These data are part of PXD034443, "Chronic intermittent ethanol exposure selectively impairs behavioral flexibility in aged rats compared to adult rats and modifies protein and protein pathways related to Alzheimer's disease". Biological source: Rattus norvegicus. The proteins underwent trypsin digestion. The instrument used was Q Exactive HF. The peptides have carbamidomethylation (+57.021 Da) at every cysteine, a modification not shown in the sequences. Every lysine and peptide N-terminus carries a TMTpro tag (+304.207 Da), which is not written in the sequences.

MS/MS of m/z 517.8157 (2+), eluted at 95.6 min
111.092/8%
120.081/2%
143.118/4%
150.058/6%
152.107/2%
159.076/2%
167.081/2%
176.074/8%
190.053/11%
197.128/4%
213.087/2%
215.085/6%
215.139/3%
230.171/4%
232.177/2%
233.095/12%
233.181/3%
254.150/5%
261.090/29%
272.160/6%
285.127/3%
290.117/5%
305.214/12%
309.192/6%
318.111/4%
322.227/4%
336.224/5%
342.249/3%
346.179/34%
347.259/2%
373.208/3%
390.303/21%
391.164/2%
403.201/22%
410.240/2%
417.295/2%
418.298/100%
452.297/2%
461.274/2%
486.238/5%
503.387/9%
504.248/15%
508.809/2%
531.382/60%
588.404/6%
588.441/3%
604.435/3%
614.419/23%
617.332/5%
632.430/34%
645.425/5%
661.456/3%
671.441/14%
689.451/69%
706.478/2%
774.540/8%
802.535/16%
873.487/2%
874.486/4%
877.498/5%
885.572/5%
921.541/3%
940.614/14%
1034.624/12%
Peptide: LITGLT(-h2o)M (0.80); or LLTGLT(-h2o)M (0.05)
Observed mass: 1033.617 Da
Assignments (first sequence): 150.058 y(1) | 159.076 internal-TG | 197.128 internal-LT(-h2o) | 215.085 y(2)-H2O | 215.139 internal-IT | 233.095 y(2) | 254.150 internal-GLT(-h2o) | 272.160 internal-ITG | 305.214 whole tag | 346.179 y(3) | 390.303 a(1) | 403.201 y(4) | 418.298 b(1) | 486.238 y(5)-H2O | 503.387 a(2) | 504.248 y(5) | 508.809 parent-H2O++ | 531.382 b(2) | 604.435 a(3) | 614.419 b(3)-H2O | 617.332 y(6) | 632.430 b(3) | 661.456 a(4) | 671.441 b(4)-H2O | 689.451 b(4) | 774.540 a(5) | 802.535 b(5) | 885.572 b(6) | 1034.624 parent